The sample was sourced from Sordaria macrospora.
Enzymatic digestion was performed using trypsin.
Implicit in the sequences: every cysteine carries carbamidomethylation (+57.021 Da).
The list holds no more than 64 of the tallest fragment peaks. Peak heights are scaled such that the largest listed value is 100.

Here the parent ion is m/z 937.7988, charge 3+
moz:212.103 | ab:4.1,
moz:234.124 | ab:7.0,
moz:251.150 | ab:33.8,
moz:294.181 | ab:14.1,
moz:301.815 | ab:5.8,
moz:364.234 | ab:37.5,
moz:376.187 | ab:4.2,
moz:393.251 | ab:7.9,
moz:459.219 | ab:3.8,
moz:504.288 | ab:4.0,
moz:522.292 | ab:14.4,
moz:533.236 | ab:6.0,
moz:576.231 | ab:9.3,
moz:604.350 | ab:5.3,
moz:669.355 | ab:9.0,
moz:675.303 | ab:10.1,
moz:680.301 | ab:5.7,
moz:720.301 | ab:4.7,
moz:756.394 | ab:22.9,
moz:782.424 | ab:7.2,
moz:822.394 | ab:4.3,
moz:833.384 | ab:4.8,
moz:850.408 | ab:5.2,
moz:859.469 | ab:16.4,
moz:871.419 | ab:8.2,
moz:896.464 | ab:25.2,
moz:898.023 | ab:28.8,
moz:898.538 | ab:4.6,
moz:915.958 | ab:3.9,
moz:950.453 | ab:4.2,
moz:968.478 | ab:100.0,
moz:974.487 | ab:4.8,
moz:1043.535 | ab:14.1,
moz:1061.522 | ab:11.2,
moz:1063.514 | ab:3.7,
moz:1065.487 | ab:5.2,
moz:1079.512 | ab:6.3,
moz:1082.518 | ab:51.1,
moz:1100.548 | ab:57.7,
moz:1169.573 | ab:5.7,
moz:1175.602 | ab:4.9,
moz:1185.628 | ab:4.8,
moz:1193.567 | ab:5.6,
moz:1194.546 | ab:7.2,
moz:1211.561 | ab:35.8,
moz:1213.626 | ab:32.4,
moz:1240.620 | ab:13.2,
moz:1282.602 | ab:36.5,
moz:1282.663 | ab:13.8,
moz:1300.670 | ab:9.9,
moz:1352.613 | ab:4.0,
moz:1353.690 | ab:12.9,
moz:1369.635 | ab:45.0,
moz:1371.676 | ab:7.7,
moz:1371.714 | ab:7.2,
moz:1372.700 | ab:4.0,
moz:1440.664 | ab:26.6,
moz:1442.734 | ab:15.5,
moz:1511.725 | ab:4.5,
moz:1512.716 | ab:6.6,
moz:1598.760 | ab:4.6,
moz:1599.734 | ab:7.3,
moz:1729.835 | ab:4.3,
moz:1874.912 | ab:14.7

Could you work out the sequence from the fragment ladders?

The neutral mass of the precursor (m/z 937.7988, 3+) is 2810.375 Da.

y-ion ladder, read starting at the C-terminus, from H2O plus a proton (19.018):
y2 294.181: +275.163 = maybe F + K; order not shown
y3 393.251: +99.070 = V
y4 522.292: +129.041 = E
y5 669.355: +147.063 = F
y6 756.394: +87.039 = S
y7 871.419: +115.025 = D
y8 968.478: +97.059 = P
y9 1082.518: +114.040 = N
y10 1211.561: +129.043 = E
y11 1282.602: +71.041 = A
y12 1369.635: +87.033 = S
y13 1440.664: +71.029 = A
Going from the last y ion to the whole peptide (MH+): 1370.72 = a gap of unknown composition

Reading from the N-terminal end, the b series starts at a proton (1.007):
b2 251.150: +250.143 = maybe H + L/I; order not shown
b3 364.234: +113.084 = L/I
b? 782.424: +418.190 = a gap of unknown composition
b? 896.464: +114.040 = N
b? 1043.535: +147.071 = F
b? 1100.548: +57.013 = G
b? 1213.626: +113.078 = L/I
b? 1300.670: +87.044 = S
b? 1371.714: +71.044 = A
b? 1442.734: +71.020 = A
b? 1729.835: +287.101 = a gap of unknown composition

Sequence with mass gaps: <gap 250.143>L<gap 418.190>NFGLSAASAENPDSFEV<gap 275.163>. Mass does not tell L from I, so L stands for either.

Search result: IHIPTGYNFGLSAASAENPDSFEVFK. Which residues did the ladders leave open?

250.143 Da is IH, whose residues add up to 250.143.
418.190 Da is PTGY, whose residues add up to 418.185.
275.163 Da is FK, whose residues add up to 275.163.
The whole peptide comes to 2810.355 Da, against 2810.375 measured.

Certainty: 90%
Fragment assignments: 212.103 = NP internal, 251.150 = b2, 294.181 = y2, 364.234 = b3, 376.187 = FEV internal, 393.251 = y3, 504.288 = y4-H2O, 522.292 = y4, 533.236 = PTGYN internal, 576.231 = PDSFE internal, 669.355 = y5, 675.303 = PDSFEV internal, 680.301 = PTGYNF internal, 756.394 = y6, 782.424 = b7, 871.419 = y7, 896.464 = b8, 950.453 = y8-H2O, 968.478 = y8, 1043.535 = b9, 1063.514 = b21-NH3++, 1065.487 = y9-NH3, 1082.518 = y9, 1100.548 = b10, 1193.567 = y10-H2O, 1194.546 = y10-NH3, 1211.561 = y10, 1213.626 = b11, 1282.602 = y11, 1282.663 = b12-H2O, 1300.670 = b12, 1352.613 = y12-NH3, 1353.690 = b13-H2O, 1369.635 = y12, 1371.714 = b13, 1440.664 = y13, 1442.734 = b14, 1511.725 = y14, 1512.716 = y14 isotope, 1598.760 = y15, 1729.835 = b17